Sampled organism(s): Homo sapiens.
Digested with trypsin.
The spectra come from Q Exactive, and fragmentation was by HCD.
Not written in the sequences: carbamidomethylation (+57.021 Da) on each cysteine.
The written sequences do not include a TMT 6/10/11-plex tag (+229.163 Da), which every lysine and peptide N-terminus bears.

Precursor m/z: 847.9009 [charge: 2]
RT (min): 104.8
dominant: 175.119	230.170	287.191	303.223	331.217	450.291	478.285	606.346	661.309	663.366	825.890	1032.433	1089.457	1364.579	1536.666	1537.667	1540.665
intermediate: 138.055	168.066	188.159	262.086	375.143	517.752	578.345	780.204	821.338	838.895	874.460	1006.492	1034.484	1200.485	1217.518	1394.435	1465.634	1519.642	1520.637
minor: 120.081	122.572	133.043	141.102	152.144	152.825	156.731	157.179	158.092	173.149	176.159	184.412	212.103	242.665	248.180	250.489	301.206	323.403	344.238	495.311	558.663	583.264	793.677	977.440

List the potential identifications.
TFQGPNCPATCGR (99%)

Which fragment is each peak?
120.081 (F immonium), 133.043 (C(cam) immonium), 158.092 (y1-NH3), 175.119 (y1), 212.103 (internal PN), 230.170 (tag ion), 262.086 (internal TC), 303.223 (a1), 331.217 (b1), 375.143 (y3-NH3), 450.291 (a2), 478.285 (b2), 578.345 (a3), 606.346 (b3), 661.309 (y6), 663.366 (b4), 821.338 (y7), 838.895 (p-H2O 2+), 874.460 (b6), 1006.492 (a7), 1032.433 (y9), 1034.484 (b7), 1089.457 (y10), 1200.485 (y11-NH3), 1217.518 (y11), 1364.579 (y12)